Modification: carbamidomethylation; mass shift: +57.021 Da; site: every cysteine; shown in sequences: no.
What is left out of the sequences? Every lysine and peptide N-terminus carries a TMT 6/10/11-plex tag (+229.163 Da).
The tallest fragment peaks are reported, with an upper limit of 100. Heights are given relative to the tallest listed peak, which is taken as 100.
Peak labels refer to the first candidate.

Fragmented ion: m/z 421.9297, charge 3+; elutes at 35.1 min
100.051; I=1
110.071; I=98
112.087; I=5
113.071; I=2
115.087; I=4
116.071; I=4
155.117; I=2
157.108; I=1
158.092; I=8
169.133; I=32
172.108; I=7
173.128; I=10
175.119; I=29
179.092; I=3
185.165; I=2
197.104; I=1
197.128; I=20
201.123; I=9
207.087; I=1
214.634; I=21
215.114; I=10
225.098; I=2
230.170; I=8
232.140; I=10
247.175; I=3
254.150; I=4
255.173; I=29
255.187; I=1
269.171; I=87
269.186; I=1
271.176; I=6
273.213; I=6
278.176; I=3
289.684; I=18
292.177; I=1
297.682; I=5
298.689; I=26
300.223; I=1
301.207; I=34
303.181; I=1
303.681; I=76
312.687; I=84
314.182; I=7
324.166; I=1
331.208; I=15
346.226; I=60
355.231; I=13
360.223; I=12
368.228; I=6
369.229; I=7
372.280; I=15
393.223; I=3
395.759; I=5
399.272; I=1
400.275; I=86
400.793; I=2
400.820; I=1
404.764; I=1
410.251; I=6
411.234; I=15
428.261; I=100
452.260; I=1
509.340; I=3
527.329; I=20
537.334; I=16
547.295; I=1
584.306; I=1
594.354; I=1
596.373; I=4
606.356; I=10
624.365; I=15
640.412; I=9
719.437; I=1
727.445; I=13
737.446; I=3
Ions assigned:
m/z 175.119: y(1) +R
m/z 232.140: y(2) +G
m/z 331.208: y(3) +V
m/z 428.261: y(4) +P
m/z 214.634: y(4)++
m/z 527.329: y(5) +V
m/z 640.412: y(6) +L
m/z 727.445: y(7) +S
m/z 301.207: b(1) +A
m/z 400.275: b(2) +V
m/z 537.334: b(3) +H
m/z 269.171: b(3)++
m/z 624.365: b(4) +S
m/z 312.687: b(4)++
m/z 737.446: b(5) +L
m/z 369.229: b(5)++
m/z 157.108: y(1)-H2O
m/z 158.092: y(1)-NH3
m/z 215.114: y(2)-NH3
m/z 314.182: y(3)-NH3
m/z 410.251: y(4)-H2O
m/z 411.234: y(4)-NH3
m/z 606.356: b(4)-H2O
m/z 303.681: b(4)-H2O++
m/z 719.437: b(5)-H2O
m/z 360.223: b(5)-H2O++
m/z 273.213: a(1)
m/z 372.280: a(2)
m/z 509.340: a(3)
m/z 596.373: a(4)
m/z 169.133: int. VP-CO
m/z 173.128: int. SL-CO
m/z 197.104: int. HS-CO
m/z 197.128: int. VP
m/z 201.123: int. SL
m/z 207.087: int. HS-H2O
m/z 225.098: int. HS
m/z 254.150: int. PVG
m/z 324.166: int. VHS
m/z 110.071: H immonium
m/z 112.087: R-NH3 immonium
m/z 230.170: tag ion
Interpretation: AVHSLVPVGR
How sure: almost certain, 99%
Competing matches: nothing close
Monoisotopic mass: 1262.7662 Da
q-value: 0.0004
Taxon: Rattus norvegicus
Stretches of unproven order: none

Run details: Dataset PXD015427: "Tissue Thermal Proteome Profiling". The sample comes from Rattus norvegicus. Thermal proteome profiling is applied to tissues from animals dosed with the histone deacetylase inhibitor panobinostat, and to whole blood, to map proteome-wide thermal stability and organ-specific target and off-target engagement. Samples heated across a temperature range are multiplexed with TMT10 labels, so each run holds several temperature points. Heated tissue or blood lysates processed with modified SP3, trypsin digestion, TMT10 labelling; shotgun LC-MS/MS on Q Exactive and Orbitrap Fusion Lumos. The digesting enzyme was trypsin. The data were collected using HCD fragmentation.